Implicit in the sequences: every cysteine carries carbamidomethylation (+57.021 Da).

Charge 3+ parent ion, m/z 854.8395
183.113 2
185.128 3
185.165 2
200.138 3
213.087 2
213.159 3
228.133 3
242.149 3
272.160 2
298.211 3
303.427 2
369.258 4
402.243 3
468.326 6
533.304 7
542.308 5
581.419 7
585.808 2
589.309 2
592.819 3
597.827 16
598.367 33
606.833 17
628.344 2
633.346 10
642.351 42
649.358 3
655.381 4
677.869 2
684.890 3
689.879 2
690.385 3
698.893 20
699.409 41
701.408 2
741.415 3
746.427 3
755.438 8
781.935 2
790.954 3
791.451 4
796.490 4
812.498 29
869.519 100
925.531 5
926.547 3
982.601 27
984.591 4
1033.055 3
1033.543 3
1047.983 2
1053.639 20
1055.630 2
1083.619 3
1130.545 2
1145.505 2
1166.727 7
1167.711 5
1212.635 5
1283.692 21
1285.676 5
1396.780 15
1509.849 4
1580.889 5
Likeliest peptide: RIVVLTNEGTEALLALGITPVGAVR, confident
Modified residues: none
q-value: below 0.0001
Explained peaks: 402.243 is y4, 598.367 is y6, 699.409 is y7, 812.498 is y8, 869.519 is y9, 982.601 is y10, 1053.639 is y11, 1166.727 is y12, 369.258 is b3, 468.326 is b4, 581.419 is b5, 796.490 is b7, 925.531 is b8, 1083.619 is b10, 542.308 is b10(2+), 1212.635 is b11, 606.833 is b11(2+), 1283.692 is b12, 642.351 is b12(2+), 1396.780 is b13, 698.893 is b13(2+), 1509.849 is b14, 755.438 is b14(2+), 1580.889 is b15, 790.954 is b15(2+), 533.304 is b10-H2O(2+), 597.827 is b11-H2O(2+), 633.346 is b12-H2O(2+), 689.879 is b13-H2O(2+), 690.385 is b13-NH3(2+), 746.427 is b14-H2O(2+), 781.935 is b15-H2O(2+), 185.128 is int. AL, 185.165 is int. IV-CO, 213.159 is int. IV, 228.133 is int. VGA, 242.149 is int. ALG, 272.160 is int. GIT, 298.211 is int. ALL, 791.451 is b15(2+) 13C

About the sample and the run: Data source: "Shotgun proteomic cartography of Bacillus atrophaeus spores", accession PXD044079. Species: Bacillus atrophaeus ATCC 9372. Sample conditions: strain: ATCC 9372; material: spores; extract: SDS-PAGE single band, trypsin digest. Proteolysis: trypsin. The experiment used Q Exactive HF as its mass spectrometer.